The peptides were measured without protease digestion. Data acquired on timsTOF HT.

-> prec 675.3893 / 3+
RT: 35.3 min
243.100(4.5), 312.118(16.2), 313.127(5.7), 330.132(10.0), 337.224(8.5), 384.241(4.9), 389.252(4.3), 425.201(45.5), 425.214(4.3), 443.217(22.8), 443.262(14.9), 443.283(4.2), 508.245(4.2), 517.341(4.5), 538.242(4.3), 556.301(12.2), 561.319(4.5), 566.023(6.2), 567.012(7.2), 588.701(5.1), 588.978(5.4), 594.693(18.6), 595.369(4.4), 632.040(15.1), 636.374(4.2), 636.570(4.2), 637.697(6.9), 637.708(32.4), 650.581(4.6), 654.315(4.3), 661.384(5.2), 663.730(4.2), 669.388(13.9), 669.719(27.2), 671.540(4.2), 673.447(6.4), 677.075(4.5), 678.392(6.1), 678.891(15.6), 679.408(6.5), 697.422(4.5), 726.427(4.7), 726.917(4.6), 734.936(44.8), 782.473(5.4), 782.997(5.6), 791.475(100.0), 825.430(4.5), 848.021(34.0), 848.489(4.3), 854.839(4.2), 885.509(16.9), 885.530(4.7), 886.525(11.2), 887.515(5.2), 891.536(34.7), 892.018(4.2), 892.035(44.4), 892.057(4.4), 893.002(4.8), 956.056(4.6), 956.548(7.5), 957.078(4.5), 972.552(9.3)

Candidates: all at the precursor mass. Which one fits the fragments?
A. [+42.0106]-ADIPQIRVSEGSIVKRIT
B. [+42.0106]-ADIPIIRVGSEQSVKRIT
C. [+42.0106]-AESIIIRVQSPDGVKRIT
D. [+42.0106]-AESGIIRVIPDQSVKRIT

[+42.0106]-AESIIIRVQSPDGVKRIT, choice C.

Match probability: 99%
What each peak is: 791.475 -> y14^2, 425.201 -> b4-H2O, 734.936 -> y13^2, 892.035 -> y16^2 isotope, 891.536 -> y16^2, 848.021 -> y15^2, 637.708 -> y17^3, 669.719 -> prec-NH3^3, 443.217 -> b4, 594.693 -> y16^3, 885.509 -> y8, 312.118 -> b3-H2O, 443.262 -> y8^2, 669.388 -> b6, 556.301 -> b5, 330.132 -> b3, 972.552 -> y9, 337.224 -> y6^2, 673.447 -> y6, 678.392 -> y12^2, 782.473 -> y14-H2O^2, 887.515 -> b16-H2O^2, 726.427 -> y13-NH3^2, 956.056 -> y17^2, 517.341 -> y4, 561.319 -> b10-H2O^2, 243.100 -> b2, 389.252 -> y3